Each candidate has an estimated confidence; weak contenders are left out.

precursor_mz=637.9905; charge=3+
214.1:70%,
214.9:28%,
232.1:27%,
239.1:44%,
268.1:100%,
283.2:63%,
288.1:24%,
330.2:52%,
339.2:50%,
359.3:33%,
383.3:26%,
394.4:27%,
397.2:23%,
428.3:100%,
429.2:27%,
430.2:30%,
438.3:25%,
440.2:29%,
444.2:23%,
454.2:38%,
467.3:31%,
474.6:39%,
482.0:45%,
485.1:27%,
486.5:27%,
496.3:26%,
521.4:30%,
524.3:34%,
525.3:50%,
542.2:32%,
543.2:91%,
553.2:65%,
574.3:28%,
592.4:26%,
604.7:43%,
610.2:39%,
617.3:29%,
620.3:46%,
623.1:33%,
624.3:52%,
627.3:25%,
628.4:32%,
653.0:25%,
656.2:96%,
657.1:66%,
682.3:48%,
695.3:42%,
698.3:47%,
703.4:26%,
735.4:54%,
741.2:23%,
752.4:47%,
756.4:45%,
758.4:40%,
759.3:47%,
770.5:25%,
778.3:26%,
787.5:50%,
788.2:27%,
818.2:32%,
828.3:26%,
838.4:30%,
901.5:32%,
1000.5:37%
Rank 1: NVTDLIMNVGAGGGGGAPVAAA (confidence 60%) or other (confidence 40%)
Matched peaks: 214.1 (b2); 232.1 (y3); 394.4 (b7^2); 428.3 (y5); 429.2 (y5 13C); 430.2 (b4); 543.2 (b5); 656.2 (b6); 787.5 (b7); 901.5 (b8); 1000.5 (b9)

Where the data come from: Origin (species): Arabidopsis thaliana. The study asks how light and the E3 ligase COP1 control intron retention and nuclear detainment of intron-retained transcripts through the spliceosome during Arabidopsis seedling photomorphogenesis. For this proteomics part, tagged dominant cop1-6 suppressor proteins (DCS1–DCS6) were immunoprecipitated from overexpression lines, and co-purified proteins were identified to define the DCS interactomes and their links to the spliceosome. Sample conditions: genotype: DCS5 overexpression (YFP tag); treatment: immunoprecipitation bait DCS5 (YFP tag). Digested with trypsin. Acquired on Orbitrap Fusion with HCD. Fragments were measured at unit resolution, so match them within 0.5 m/z.